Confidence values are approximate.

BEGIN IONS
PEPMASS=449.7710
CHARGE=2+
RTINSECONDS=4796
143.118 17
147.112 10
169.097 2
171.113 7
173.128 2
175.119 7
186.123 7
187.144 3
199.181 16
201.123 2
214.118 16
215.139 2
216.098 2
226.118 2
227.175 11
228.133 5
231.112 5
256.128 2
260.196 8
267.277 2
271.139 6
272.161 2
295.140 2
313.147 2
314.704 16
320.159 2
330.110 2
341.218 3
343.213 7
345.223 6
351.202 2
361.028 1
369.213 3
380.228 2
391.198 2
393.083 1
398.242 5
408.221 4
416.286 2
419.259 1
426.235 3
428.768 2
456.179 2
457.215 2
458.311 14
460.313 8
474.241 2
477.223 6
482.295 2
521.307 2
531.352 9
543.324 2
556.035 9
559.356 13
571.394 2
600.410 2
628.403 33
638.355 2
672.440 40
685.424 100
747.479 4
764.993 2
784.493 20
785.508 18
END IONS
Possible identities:
* [+43.0058]-AVGPASILK (confidence 99%)
Formula: C40H71N11O12
Calculated mass: 897.5284 Da
Bonds covered: 7 of 8
Source protein: Zinc finger Ran-binding domain-containing protein 2 (ZRANB2, O95218)
Measured neutral mass: 897.527 Da
Annotation: 147.112 y1 | 260.196 y2 | 460.313 y4 | 531.352 y5 | 628.403 y6 | 314.704 y6 2+ | 685.424 y7 | 343.213 y7 2+ | 784.493 y8 | 214.118 b2 | 271.139 b3 | 186.123 a2 | 169.097 PA internal | 173.128 SI-CO internal | 199.181 IL-CO internal | 201.123 SI internal | 226.118 GPA internal | 227.175 IL internal | 256.128 PAS internal | 272.161 ASI internal | 313.147 GPAS internal | 369.213 PASI internal | 482.295 PASIL internal

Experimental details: Biological source: Homo sapiens. Recorded for this sample: strain: NB4; material: cells; medium: RPMI-1640; method: label-free nanoLC-MS/MS, Q Exactive, Top10 HCD. Proteins were proteolysed with trypsin. Fragmentation mode: HCD.